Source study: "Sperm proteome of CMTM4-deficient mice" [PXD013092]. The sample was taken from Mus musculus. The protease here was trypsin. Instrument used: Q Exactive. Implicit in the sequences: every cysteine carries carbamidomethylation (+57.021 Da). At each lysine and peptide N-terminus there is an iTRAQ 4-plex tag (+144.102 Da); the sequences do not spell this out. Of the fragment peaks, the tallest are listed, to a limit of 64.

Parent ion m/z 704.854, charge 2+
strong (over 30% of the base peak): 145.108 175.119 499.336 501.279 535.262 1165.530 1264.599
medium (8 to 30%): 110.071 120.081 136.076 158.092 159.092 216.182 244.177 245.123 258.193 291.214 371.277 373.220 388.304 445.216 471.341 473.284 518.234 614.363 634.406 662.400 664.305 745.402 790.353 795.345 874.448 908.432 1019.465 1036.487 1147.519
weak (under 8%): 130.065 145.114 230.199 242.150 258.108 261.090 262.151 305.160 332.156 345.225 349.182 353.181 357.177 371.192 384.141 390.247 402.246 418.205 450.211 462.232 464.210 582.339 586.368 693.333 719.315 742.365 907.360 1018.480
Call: VEQLMEWSSR (confidence 0.99)
Chemical formula: C58[13C]3H97N16[15N]O19S; Theoretical neutral mass: 1407.6938 Da; Neutral mass: 1407.693 Da
Matched peaks: y1 175.119; y2 262.151; y3 349.182; y4 535.262; y5 664.305; y6 795.345; y7 908.432; y8 1036.487; y9 1165.530; b1 244.177; b2 373.220; b3 501.279; b4 614.363; b5 745.402; b6 874.448; y1-NH3 158.092; y2-NH3 245.123; y3-NH3 332.156; y4-NH3 518.234; y8-H2O 1018.480; y8-NH3 1019.465; y9-H2O 1147.519; a1 216.182; a2 345.225; a3 473.284; a4 586.368; QL internal 242.150; EQ internal 258.108; ME internal 261.090; EQL-H2O internal 353.181; EQL internal 371.192; imm W 159.092; cleaved tag 145.108